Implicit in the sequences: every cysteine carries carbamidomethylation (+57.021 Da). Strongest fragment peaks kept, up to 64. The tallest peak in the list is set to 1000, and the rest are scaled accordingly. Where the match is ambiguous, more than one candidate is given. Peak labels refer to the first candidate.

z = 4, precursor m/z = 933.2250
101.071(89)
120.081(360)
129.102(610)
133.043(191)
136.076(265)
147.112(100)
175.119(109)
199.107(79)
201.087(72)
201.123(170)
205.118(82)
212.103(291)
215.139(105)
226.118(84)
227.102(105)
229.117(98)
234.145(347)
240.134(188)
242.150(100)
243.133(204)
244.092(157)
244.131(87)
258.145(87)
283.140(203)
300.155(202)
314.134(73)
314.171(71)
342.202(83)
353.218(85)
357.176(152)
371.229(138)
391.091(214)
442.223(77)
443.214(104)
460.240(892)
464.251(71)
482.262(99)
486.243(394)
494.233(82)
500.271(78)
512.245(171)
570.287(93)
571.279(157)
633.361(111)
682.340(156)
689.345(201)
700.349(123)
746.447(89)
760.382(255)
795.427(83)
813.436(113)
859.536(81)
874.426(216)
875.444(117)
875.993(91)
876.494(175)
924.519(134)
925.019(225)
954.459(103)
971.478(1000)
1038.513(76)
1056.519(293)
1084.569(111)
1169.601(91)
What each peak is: 101.071 immonium Q; 129.102 y1-H2O; 133.043 immonium C(cam); 136.076 immonium Y; 147.112 y1; 199.107 internal-PE-CO; 201.087 internal-EA; 201.123 internal-DI-CO; 212.103 internal-PN; 215.139 internal-IE-CO; 226.118 internal-QP; 227.102 internal-PE; 229.117 internal-DI; 234.145 y2; 240.134 b2-H2O; 242.150 internal-LQ; 243.133 internal-IE; 244.092 internal-QD; 244.131 internal-DK; 258.145 b2; 283.140 internal-PNA; 314.134 internal-PES; 314.171 internal-IEA; 342.202 internal-VLE; 353.218 b3-H2O; 357.176 internal-LQD; 371.229 b3; 391.091 internal-CN[Deamidated]D; 443.214 y4-NH3; 460.240 y4; 482.262 b4-H2O; 486.243 y9^2; 500.271 b4; 512.245 internal-PNATQ; 570.287 y5-H2O; 682.340 b6-H2O; 689.345 y6; 700.349 b6; 760.382 y7; 795.427 b7-H2O; 813.436 b7; 874.426 y8; 954.459 y9-NH3; 971.478 y9; 1038.513 b9-H2O; 1056.519 b9; 1084.569 y10; 1169.601 b10
Best hit: EKIEAELQDICN[Deamidated]DVLELLDKYLIPNATQPESK, probability 80%; or EKIEAELQDICNDVLELLDKYLIPNATQPESK as its M+1 isotope, probability 5%
Deamidation and a 13C precursor both add about 1 Da.
Protein's organism: Homo sapiens

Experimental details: The specimen is from Homo sapiens. Experimental condition: material: primary fibroblasts; treatment: interleukin 1-beta; extract: cytoplasmic fraction; method: Q Exactive, data-dependent, label-free. The protein sample was treated with trypsin for digestion. Peptide fragmentation: HCD.